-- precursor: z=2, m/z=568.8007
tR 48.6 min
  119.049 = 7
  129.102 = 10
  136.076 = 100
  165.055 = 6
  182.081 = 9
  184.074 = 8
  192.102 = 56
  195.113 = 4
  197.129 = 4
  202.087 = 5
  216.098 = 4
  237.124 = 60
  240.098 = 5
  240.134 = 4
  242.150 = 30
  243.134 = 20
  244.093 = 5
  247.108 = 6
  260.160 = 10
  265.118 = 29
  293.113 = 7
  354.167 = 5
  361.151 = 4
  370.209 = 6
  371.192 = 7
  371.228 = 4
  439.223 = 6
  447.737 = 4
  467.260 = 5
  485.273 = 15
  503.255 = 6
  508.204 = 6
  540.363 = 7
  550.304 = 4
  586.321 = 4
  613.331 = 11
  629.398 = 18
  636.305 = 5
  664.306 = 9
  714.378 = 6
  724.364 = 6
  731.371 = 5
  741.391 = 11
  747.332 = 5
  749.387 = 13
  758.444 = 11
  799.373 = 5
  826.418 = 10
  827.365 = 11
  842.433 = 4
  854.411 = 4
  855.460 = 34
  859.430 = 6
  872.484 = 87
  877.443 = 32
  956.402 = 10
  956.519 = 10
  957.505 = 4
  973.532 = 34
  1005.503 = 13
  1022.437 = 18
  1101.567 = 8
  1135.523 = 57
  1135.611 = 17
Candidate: YTNEKLQQL
Match probability: 99%
Chemical formula: C50H81N13O17; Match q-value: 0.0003; Residues the ladder does not order: none
Assigned peaks:
  119.049 = 7 unknown
  129.102 = 10 unknown
  136.076 = 100 imm Y
  165.055 = 6 unknown
  182.081 = 9 unknown
  184.074 = 8 unknown
  192.102 = 56 unknown
  195.113 = 4 unknown
  197.129 = 4 unknown
  202.087 = 5 unknown
  216.098 = 4 internal TN
  237.124 = 60 a2
  240.098 = 5 unknown
  240.134 = 4 unknown
  242.150 = 30 y2-H2O
  243.134 = 20 y2-NH3
  244.093 = 5 internal NE
  247.108 = 6 b2-H2O
  260.160 = 10 y2
  265.118 = 29 b2
  293.113 = 7 unknown
  354.167 = 5 unknown
  361.151 = 4 b3-H2O
  370.209 = 6 y3-H2O
  371.192 = 7 y3-NH3
  371.228 = 4 internal EKL
  439.223 = 6 b7²⁺
  447.737 = 4 unknown
  467.260 = 5 unknown
  485.273 = 15 internal NEKL
  503.255 = 6 b8²⁺
  508.204 = 6 b4
  540.363 = 7 unknown
  550.304 = 4 unknown
  586.321 = 4 unknown
  613.331 = 11 unknown
  629.398 = 18 y5
  636.305 = 5 b5
  664.306 = 9 unknown
  714.378 = 6 unknown
  724.364 = 6 unknown
  731.371 = 5 b6-H2O
  741.391 = 11 unknown
  747.332 = 5 unknown
  749.387 = 13 b6
  758.444 = 11 y6
  799.373 = 5 unknown
  826.418 = 10 unknown
  827.365 = 11 unknown
  842.433 = 4 unknown
  854.411 = 4 unknown
  855.460 = 34 y7-NH3
  859.430 = 6 b7-H2O
  872.484 = 87 y7
  877.443 = 32 b7
  956.402 = 10 unknown
  956.519 = 10 unknown
  957.505 = 4 unknown
  973.532 = 34 y8
  1005.503 = 13 b8
  1022.437 = 18 unknown
  1101.567 = 8 unknown
  1135.523 = 57 unknown
  1135.611 = 17 unknown

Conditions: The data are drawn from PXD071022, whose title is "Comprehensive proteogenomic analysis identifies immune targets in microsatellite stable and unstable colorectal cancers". Sample from Homo sapiens. Recorded for this sample: material: primary tumor tissue (colon); clinical group: colorectal adenocarcinoma; extract: HLA class I peptides (W6/32 immunoprecipitation). Prep note: protease digestion skipped. Measured on Orbitrap Ascend.